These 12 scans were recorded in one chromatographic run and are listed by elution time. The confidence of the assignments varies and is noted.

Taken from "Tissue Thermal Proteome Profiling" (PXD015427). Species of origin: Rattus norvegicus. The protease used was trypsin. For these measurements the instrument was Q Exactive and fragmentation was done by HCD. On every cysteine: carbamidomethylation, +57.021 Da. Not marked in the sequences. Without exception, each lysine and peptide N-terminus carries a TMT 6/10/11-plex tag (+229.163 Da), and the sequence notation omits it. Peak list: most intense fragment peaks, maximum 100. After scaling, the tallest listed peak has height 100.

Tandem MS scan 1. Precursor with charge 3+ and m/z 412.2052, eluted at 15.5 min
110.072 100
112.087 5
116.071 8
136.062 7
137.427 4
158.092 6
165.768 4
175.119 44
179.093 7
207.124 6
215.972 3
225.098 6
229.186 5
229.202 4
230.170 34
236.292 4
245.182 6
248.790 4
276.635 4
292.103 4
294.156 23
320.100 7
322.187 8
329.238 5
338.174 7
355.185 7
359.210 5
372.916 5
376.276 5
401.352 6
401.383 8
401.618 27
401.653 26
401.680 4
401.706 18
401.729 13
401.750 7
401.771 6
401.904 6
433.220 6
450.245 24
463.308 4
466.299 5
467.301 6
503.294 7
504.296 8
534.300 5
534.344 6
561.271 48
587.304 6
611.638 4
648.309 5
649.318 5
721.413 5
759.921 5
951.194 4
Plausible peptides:
- ESDSHQFR [0.98]
Identified fragments: {"immonium H": 110.07, "b3": 561.27, "y1": 175.12, "cleaved tag": 230.17, "y3": 450.25, "y4(2+)": 294.16, "y2": 322.19, "y4": 587.30, "y1-NH3": 158.09, "y3-NH3": 433.22, "int(SH)": 225.10, "immonium R-NH3": 112.09, "b4": 648.31, "b1": 359.21}

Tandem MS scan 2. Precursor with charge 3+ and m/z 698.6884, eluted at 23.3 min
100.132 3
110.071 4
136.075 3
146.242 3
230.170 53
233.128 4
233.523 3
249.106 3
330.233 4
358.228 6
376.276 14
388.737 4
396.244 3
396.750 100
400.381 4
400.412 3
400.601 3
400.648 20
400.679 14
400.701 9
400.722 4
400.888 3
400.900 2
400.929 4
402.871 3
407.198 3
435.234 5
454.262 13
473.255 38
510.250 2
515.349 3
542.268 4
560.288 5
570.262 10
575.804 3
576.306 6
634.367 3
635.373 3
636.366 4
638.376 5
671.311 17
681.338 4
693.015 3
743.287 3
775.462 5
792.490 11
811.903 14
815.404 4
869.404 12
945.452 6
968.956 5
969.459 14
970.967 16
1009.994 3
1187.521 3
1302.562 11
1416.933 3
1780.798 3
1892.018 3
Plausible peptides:
- QDSPSAEQDDPYRK [0.98]
Identified fragments: {"y4(2+)": 396.75, "cleaved tag": 230.17, "b2": 473.26, "y1": 376.28, "y5(2+)": 454.26, "b10": 1302.56, "y4": 792.49, "b1": 358.23, "y4-NH3": 775.46, "b3": 560.29, "b6": 815.40, "a1": 330.23, "y2-NH3": 515.35, "y7(2+)": 575.80, "immonium Y": 136.08, "prec-NH3(3+)": 693.02}

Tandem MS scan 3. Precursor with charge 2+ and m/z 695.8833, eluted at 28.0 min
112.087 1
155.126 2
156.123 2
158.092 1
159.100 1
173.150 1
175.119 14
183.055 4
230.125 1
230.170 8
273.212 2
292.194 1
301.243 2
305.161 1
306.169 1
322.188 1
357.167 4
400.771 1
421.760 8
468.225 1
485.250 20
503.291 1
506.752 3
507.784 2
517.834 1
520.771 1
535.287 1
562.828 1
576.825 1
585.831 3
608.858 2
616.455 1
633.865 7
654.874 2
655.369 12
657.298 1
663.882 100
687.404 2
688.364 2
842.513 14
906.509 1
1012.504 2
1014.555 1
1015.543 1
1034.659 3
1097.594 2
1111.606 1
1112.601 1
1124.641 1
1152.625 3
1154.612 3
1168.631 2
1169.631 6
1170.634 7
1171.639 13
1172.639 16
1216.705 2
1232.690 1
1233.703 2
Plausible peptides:
- M[+15.9949]KGDYFR [0.90]
Identified fragments: {"prec-CH4SO(2+)": 663.88, "y3": 485.25, "y1": 175.12, "b4-CH4SO": 842.51, "cleaved tag": 230.17, "y6(2+)": 507.78, "immonium R-NH3": 112.09, "y6": 1014.56, "y5": 657.30, "b5(2+)": 535.29, "y1-NH3": 158.09, "y3-NH3": 468.23, "y2": 322.19, "y2-NH3": 305.16, "b4": 906.51}

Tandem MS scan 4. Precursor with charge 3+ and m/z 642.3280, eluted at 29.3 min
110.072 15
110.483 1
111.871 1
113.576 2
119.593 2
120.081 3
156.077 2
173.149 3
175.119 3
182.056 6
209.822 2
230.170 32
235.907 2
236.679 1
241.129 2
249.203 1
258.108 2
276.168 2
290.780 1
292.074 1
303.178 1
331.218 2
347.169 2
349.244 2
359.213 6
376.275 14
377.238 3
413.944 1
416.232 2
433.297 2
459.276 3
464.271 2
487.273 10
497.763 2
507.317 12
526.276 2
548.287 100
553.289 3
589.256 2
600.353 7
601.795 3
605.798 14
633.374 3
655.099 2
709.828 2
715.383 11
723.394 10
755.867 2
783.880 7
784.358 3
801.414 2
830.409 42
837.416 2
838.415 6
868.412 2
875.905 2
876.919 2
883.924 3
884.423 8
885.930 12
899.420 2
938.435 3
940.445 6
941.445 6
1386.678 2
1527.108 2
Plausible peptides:
- EGALDDTRDSEMK [0.99]
Identified fragments: {"y7(2+)": 548.29, "b6": 830.41, "cleaved tag": 230.17, "y8(2+)": 605.80, "y1": 376.28, "y2": 507.32, "b5": 715.38, "y4": 723.39, "b3": 487.27, "b4": 600.35, "y12(2+)": 783.88, "b1": 359.21, "y5": 838.42, "b9(2+)": 601.80, "a3": 459.28, "y6(2+)": 497.76, "a1": 331.22, "b11(2+)": 709.83, "b2": 416.23}

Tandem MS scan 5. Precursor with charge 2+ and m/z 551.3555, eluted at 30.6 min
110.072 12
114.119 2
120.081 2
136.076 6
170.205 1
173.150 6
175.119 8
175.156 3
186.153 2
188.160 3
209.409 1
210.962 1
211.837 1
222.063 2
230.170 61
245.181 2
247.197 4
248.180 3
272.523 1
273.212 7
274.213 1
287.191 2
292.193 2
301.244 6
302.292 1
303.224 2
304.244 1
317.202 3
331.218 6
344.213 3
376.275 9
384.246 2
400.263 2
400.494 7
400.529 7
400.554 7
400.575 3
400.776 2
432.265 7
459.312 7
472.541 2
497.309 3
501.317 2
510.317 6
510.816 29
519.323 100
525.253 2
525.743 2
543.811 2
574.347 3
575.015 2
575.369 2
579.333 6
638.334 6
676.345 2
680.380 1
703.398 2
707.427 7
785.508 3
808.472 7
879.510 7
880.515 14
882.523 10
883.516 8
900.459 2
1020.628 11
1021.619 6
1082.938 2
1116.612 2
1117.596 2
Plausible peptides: no confident match

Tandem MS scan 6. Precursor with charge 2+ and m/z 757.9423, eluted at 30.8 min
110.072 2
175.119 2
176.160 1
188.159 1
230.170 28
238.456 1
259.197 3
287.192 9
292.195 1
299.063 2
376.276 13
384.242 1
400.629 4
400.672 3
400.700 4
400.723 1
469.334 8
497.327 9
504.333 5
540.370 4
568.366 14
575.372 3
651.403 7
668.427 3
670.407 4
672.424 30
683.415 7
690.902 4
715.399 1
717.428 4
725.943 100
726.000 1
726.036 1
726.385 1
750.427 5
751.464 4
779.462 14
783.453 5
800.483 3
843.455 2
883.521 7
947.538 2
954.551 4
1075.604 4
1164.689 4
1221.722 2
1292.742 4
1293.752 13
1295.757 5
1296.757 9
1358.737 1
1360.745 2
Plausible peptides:
- GPLAM[+15.9949]QPAQK [0.99]
Identified fragments: {"prec-CH4SO(2+)": 725.94, "y4": 672.42, "cleaved tag": 230.17, "b6-CH4SO": 779.46, "b4": 568.37, "y1": 376.28, "b1": 287.19, "b3": 497.33, "a3": 469.33, "b5-CH4SO": 651.40, "y6-CH4SO": 883.52, "y2": 504.33, "y5-NH3": 783.45, "a4": 540.37, "y9-CH4SO": 1164.69, "y7-CH4SO": 954.55, "b9-CH4SO": 1075.60, "a1": 259.20, "y5": 800.48, "y3": 575.37, "b6": 843.46, "b2": 384.24, "b5": 715.40}

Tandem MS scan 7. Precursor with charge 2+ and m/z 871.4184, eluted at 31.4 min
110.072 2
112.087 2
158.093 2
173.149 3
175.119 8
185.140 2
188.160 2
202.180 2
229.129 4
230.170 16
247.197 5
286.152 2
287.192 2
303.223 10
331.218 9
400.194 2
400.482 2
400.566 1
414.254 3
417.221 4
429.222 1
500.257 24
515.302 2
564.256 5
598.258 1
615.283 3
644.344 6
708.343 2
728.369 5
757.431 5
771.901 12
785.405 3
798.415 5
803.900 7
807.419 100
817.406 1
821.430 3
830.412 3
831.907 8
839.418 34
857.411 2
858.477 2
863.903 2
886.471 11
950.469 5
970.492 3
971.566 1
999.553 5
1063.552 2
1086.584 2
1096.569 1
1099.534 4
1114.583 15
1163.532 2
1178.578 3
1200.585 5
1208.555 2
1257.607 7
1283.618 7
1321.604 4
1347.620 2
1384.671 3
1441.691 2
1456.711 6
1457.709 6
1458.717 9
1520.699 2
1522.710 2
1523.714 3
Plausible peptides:
- TM[+15.9949]TELEIDM[+15.9949]NQR [0.90]
Identified fragments: {"prec-CH4SO(2+)": 839.42, "y4-CH4SO": 500.26, "cleaved tag": 230.17, "b8-CH4SO": 1114.58, "b6-CH4SO": 886.47, "a1": 303.22, "b1": 331.22, "y1": 175.12, "b4-CH4SO": 644.34, "y6-CH4SO": 728.37, "b5-CH4SO": 757.43, "y4": 564.26, "y10-CH4SO": 1200.59, "b7-CH4SO": 999.55, "b6": 950.47, "y9-CH4SO": 1099.53, "y3": 417.22, "y8-CH4SO": 970.49, "b2-CH4SO": 414.25, "b8": 1178.58, "b5": 821.43, "y5-CH4SO": 615.28, "b4": 708.34, "y7-CH4SO": 857.41, "y9": 1163.53, "b3-CH4SO": 515.30, "y1-NH3": 158.09, "y3-NH3": 400.19, "immonium R-NH3": 112.09, "b7": 1063.55, "y11-CH4SO": 1347.62, "y2-NH3": 286.15}

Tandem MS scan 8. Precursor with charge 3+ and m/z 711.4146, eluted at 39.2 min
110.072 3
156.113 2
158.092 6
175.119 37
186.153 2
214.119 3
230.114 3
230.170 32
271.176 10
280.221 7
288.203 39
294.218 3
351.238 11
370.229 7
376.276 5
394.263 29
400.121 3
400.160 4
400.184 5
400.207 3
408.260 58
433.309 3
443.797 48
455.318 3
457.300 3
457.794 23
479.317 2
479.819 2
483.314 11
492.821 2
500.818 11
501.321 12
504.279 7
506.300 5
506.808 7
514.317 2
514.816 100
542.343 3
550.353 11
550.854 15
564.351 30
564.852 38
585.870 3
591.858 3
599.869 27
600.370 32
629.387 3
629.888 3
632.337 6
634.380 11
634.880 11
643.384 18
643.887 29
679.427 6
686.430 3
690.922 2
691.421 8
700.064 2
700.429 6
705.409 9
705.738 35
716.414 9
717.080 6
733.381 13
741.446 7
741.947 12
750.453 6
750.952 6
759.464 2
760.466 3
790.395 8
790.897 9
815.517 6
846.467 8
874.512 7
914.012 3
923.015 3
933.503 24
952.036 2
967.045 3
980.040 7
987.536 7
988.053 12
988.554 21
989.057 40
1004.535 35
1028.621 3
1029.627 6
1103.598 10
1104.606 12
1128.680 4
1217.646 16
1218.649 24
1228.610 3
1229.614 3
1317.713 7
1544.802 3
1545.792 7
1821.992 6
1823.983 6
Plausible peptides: none found

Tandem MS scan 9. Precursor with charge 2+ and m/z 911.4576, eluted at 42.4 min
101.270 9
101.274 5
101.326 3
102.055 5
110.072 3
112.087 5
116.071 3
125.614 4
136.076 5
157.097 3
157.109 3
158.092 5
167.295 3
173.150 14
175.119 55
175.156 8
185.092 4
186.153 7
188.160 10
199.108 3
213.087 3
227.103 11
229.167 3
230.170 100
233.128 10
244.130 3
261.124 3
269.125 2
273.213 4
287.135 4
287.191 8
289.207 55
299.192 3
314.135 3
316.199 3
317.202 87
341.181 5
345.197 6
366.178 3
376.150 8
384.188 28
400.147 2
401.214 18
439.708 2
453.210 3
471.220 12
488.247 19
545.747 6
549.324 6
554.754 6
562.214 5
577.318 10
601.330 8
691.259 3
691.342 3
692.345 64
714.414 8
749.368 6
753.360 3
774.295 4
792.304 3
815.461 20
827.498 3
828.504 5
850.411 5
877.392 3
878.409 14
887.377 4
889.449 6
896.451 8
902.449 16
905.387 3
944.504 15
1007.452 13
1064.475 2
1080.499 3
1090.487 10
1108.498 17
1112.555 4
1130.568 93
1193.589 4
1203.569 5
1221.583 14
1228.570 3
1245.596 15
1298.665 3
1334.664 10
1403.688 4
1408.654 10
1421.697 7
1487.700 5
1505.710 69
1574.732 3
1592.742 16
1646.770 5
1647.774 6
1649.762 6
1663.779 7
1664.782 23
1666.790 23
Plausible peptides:
- SPYDGEETLLSPER [0.99]
Identified fragments: {"cleaved tag": 230.17, "y10": 1130.57, "b1": 317.20, "y13": 1505.71, "b4": 692.35, "y1": 175.12, "a1": 289.21, "y3-NH3": 384.19, "y7": 815.46, "y4": 488.25, "y3": 401.21, "b8": 1108.50, "prec-H2O(2+)": 902.45, "y8": 944.50, "y11": 1245.60, "b9": 1221.58, "b6": 878.41, "b7": 1007.45, "y4-NH3": 471.22, "int(PE)": 227.10, "b8-H2O": 1090.49, "int(PY-CO)": 233.13, "y12": 1408.65, "b3": 577.32, "b10": 1334.66, "y5": 601.33, "y6": 714.41, "int(PYD)": 376.15, "b11": 1421.70, "a3": 549.32, "b5": 749.37, "immonium R-NH3": 112.09, "a6": 850.41, "b9-H2O": 1203.57, "immonium E": 102.06, "y13-H2O": 1487.70, "int(PYDGE)": 562.21, "y1-NH3": 158.09, "immonium Y": 136.08, "y10-H2O": 1112.56, "int(SP)": 185.09, "b11-H2O": 1403.69, "a9": 1193.59, "y2-NH3": 287.14, "int(SPE)": 314.14, "int(PYDGEE)": 691.26, "int(PE-CO)": 199.11, "y11-NH3": 1228.57, "int(SP-CO)": 157.10, "a8": 1080.50, "y1-H2O": 157.11, "int(PY)": 261.12, "y13(2+)": 753.36}

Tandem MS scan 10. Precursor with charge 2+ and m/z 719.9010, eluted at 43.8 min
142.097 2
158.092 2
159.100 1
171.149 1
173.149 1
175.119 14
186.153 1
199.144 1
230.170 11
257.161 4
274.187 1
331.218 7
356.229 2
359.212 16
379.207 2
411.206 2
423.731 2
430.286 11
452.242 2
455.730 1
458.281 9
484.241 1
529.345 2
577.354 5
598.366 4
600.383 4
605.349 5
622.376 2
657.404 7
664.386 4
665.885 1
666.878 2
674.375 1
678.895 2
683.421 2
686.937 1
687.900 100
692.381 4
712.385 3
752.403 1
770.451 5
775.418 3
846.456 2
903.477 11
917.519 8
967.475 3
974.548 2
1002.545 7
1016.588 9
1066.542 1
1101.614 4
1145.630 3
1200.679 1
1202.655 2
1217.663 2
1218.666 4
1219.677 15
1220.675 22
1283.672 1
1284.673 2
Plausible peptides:
- EVFSM[+15.9949]AGVVVR [0.99]
Identified fragments: {"prec-CH4SO(2+)": 687.90, "b1": 359.21, "y1": 175.12, "cleaved tag": 230.17, "b7-CH4SO": 903.48, "a2": 430.29, "b2": 458.28, "y10-CH4SO": 1016.59, "y9-CH4SO": 917.52, "a1": 331.22, "b8-CH4SO": 1002.55, "b3": 605.35, "y8-CH4SO": 770.45, "a3": 577.35, "y2-NH3": 257.16, "a4": 664.39, "y6": 600.38, "b4": 692.38, "b9-CH4SO": 1101.61, "b7": 967.48, "b5-CH4SO": 775.42, "y7-CH4SO": 683.42, "y1-NH3": 158.09, "b6-CH4SO": 846.46, "y3-NH3": 356.23, "y5": 529.35, "y2": 274.19, "b10-CH4SO": 1200.68, "b8": 1066.54, "b4-H2O": 674.38}

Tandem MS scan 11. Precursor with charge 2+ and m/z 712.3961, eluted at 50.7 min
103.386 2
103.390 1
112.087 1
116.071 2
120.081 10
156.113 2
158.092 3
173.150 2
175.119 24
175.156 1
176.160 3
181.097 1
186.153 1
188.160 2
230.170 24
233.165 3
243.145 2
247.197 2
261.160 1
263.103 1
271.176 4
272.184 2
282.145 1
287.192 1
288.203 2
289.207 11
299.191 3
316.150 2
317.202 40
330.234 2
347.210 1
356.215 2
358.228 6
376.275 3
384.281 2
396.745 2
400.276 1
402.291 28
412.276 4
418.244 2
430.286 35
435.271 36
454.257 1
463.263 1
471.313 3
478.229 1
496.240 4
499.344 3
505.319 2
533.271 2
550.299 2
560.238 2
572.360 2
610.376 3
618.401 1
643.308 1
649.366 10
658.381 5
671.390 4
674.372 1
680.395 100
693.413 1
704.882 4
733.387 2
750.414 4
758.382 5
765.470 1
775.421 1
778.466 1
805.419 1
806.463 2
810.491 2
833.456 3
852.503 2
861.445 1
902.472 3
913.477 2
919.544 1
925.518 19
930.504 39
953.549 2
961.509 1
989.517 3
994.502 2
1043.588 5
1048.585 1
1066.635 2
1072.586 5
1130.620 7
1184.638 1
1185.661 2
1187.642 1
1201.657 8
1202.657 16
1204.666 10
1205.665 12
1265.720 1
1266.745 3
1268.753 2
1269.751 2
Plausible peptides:
- SIPM[+15.9949]TVDFIR [0.99]
Identified fragments: {"prec-CH4SO(2+)": 680.40, "b1": 317.20, "y8-CH4SO": 930.50, "y3": 435.27, "b2": 430.29, "a2": 402.29, "cleaved tag": 230.17, "y1": 175.12, "b7-CH4SO": 925.52, "a1": 289.21, "immonium F": 120.08, "y5": 649.37, "b8-CH4SO": 1072.59, "y9-CH4SO": 1043.59, "b2-H2O": 412.28, "y2-NH3": 271.18, "y6": 750.41, "b4-CH4SO": 610.38, "b7": 989.52, "y7-CH4SO": 833.46, "y1-NH3": 158.09, "a3": 499.34, "y3-NH3": 418.24, "y8": 994.50, "b6-CH4SO": 810.49, "y2": 288.20, "y4": 550.30, "y6-NH3": 733.39, "y4-NH3": 533.27, "int(TVD)": 316.15, "int(PM[+15.9949]TVD)": 560.24, "b4": 674.37, "b5": 775.42, "immonium R-NH3": 112.09}
Likely co-fragmented peptide: QLTSFIEK, 2+, precursor 712.43. Ions: y1 376.28, b2 471.31, y2 505.32, b3 572.36, y3 618.40, y4 765.47, b5 806.46, y5 852.50, b6 919.54, y6 953.55, b7 1048.59, y7 1066.64

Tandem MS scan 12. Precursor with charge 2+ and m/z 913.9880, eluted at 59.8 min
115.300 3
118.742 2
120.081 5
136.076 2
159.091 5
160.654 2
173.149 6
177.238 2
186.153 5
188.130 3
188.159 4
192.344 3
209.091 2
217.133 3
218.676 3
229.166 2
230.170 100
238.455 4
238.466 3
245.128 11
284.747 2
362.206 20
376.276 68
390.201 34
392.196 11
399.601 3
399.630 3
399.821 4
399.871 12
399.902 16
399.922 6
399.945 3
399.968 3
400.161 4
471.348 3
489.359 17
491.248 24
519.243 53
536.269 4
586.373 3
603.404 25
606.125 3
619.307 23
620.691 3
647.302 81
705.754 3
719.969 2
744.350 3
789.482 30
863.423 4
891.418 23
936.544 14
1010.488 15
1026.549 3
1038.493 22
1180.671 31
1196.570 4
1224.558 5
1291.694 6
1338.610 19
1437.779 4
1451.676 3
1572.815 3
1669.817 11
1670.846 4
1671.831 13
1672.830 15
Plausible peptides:
- CEQPFFWNIK [0.99]
Identified fragments: {"cleaved tag": 230.17, "b3": 647.30, "y1": 376.28, "b2": 519.24, "b1": 390.20, "y7": 1180.67, "y4": 789.48, "y3": 603.40, "a2": 491.25, "b5": 891.42, "a3": 619.31, "b6": 1038.49, "a1": 362.21, "b8": 1338.61, "y2": 489.36, "y5": 936.54, "int(PF)": 245.13, "int(PFF)": 392.20, "y8-NH3": 1291.69, "immonium W": 159.09, "immonium F": 120.08, "b7": 1224.56, "a5": 863.42, "a7": 1196.57, "y9": 1437.78, "y2-H2O": 471.35, "y3-NH3": 586.37, "b4": 744.35, "int(PF-CO)": 217.13}